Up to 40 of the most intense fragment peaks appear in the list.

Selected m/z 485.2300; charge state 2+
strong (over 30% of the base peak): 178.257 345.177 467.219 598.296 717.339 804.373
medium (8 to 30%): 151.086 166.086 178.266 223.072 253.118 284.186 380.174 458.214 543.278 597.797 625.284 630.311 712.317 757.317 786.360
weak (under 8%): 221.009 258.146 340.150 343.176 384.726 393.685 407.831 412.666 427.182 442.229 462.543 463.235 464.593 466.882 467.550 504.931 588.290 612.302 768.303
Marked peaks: 166.086 = y1, 253.118 = y2, 340.150 = y3, 427.182 = y4, 625.284 = y6, 712.317 = y7, 258.146 = b2, 345.177 = b3, 442.229 = b4, 543.278 = b5, 630.311 = b6, 717.339 = b7, 804.373 = b8, 612.302 = b6-H2O, 786.360 = b8-H2O, 393.685 = b8-H2O++
Sequence: KESPTSSSF (near certain, 99%)
Mods: none
Formula: C41H64N10O17
Theoretical neutral mass: 968.4451 Da
Cleavages seen: 7 of 8
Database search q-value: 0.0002
Protein: Zinc finger protein 318 (ZNF318, Q5VUA4)
Residues the ladder does not order: K1-E2

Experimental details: Species sampled: Homo sapiens. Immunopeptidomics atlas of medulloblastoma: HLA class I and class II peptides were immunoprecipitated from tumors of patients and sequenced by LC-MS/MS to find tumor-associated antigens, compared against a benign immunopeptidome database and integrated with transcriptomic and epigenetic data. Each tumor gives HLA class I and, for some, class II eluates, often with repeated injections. Conditions of this sample: material: brain tumor tissue; clinical group: medulloblastoma; extract: HLA class I immunoprecipitation (W6/32). Prep note: protease digestion skipped. Precursors were fragmented using CID; instrument: Orbitrap Fusion Lumos.